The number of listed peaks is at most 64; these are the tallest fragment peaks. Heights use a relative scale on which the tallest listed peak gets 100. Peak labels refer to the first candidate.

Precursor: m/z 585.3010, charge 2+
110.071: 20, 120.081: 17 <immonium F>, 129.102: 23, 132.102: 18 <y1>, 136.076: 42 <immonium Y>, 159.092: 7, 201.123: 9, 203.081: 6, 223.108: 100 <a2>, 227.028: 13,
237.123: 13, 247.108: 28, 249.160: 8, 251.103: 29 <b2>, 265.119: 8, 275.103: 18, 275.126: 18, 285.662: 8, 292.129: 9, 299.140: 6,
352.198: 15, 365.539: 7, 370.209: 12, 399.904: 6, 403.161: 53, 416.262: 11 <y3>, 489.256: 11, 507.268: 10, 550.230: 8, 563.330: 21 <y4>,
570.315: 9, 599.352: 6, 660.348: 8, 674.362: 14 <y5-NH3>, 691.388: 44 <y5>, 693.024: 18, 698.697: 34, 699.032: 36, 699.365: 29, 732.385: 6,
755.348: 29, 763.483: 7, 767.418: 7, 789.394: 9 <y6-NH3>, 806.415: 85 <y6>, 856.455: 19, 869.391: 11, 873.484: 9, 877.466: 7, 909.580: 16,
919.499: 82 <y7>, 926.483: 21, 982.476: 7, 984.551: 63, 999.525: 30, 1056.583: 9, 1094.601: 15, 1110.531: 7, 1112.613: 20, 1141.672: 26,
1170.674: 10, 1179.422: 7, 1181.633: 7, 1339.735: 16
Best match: SYLDQFRQL
Match probability: 0.99
Theoretical neutral mass: 1168.5877 Da | Error: -0.2 ppm | Matched intensity: 37% | Bond coverage: 6 of 8 | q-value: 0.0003 | Protein: WASH complex subunit 4 (WASHC4, Q2M389) | Protein positions: 907-915 | Precursor neutral mass: 1168.587 Da | Stretches of unproven order: S1-Y2, R7-Q8

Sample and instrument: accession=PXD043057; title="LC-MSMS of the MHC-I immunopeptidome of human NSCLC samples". Sample from Homo sapiens. The sample: material: lung tumor tissue; clinical group: non-small cell lung carcinoma; extract: MHC class I immunoprecipitation (W6/32), eluted peptides. Note that the peptides were measured with no protease digestion. Spectrometer: orbitrap.